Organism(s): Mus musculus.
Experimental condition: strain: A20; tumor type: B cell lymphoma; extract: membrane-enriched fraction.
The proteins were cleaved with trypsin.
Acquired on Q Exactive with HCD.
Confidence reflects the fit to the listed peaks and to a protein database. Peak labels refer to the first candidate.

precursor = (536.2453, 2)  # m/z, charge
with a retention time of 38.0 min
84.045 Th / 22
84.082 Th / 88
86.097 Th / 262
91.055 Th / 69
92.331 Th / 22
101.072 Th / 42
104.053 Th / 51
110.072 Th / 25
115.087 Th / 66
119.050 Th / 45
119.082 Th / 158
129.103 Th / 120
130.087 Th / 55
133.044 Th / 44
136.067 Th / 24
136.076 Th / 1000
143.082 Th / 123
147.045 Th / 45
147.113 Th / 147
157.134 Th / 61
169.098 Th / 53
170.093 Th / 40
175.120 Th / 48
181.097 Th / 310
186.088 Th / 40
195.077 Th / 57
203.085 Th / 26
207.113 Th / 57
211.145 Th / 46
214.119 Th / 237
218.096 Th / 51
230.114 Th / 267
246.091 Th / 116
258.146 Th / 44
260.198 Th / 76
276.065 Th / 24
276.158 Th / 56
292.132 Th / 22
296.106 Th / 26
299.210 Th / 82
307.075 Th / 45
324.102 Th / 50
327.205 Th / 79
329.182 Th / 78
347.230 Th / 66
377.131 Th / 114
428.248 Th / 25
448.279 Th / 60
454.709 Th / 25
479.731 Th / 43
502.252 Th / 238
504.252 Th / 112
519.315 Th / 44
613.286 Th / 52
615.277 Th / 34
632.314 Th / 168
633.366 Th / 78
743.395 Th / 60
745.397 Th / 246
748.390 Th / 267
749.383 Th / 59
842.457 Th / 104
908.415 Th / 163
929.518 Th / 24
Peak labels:
136.076,Imm-Y
748.390,y7
86.097,Imm-L/I
908.415,y8
147.113,y1
129.103,y1-H2O
84.082,Imm-K-NH3
633.366,y6
260.198,y2
347.230,y3
448.279,y4
130.087,y1-NH3
324.102,b2
133.044,Imm-C(cam)
519.315,y5
296.106,a2
454.709,y8++
Possible identities:
1. YC(cam)DNATSLK | high
Modified residues: carbamidomethylation on C2; Monoisotopic mass: 1070.4703 Da; Precursor error: +5.4 ppm; Backbone bonds with an ion: 8 of 8; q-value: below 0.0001; Stretches of unproven order: none